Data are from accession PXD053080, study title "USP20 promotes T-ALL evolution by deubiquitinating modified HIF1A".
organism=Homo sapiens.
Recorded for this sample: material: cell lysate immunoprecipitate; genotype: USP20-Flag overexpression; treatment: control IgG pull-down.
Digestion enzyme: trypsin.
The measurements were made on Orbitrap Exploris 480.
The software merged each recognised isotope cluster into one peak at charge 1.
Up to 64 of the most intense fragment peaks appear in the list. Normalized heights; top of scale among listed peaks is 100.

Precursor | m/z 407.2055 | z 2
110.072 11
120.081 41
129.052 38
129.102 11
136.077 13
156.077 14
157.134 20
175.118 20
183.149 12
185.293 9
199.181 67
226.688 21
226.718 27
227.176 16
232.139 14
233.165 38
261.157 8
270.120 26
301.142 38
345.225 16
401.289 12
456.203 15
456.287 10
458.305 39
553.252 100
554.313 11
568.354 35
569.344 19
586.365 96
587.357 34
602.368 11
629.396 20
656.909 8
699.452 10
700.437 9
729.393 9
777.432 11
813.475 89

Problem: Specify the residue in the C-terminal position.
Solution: Histidine, written H.

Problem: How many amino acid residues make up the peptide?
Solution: It contains 7 residues.

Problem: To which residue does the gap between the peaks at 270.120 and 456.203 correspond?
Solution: The two peaks differ by 186.083; this matches tryptophan (W), residue mass 186.079.

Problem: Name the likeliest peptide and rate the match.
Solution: IFPWGGH (confidence 95%)

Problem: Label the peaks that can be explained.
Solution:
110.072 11 imm. H
120.081 41 imm. F
129.052 38 none
129.102 11 none
136.077 13 none
156.077 14 y1
157.134 20 none
175.118 20 none
183.149 12 none
185.293 9 none
199.181 67 none
226.688 21 none
226.718 27 none
227.176 16 none
232.139 14 none
233.165 38 a2
261.157 8 b2
270.120 26 y3
301.142 38 none
345.225 16 none
401.289 12 none
456.203 15 y4
456.287 10 none
458.305 39 none
553.252 100 y5
554.313 11 none
568.354 35 none
569.344 19 none
586.365 96 none
587.357 34 none
602.368 11 none
629.396 20 none
656.909 8 none
699.452 10 none
700.437 9 none
729.393 9 none
777.432 11 none
813.475 89 none

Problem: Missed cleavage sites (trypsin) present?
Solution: Missed sites: 0.

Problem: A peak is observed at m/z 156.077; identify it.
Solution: The ion observed at m/z 156.077 is y1. It represents the last residue (H), charge 1+.

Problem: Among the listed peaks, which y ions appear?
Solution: y1, y3, y4 and y5.

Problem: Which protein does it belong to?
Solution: Schlafen family member 11 (SLFN11, Q7Z7L1), residues 895 to 901.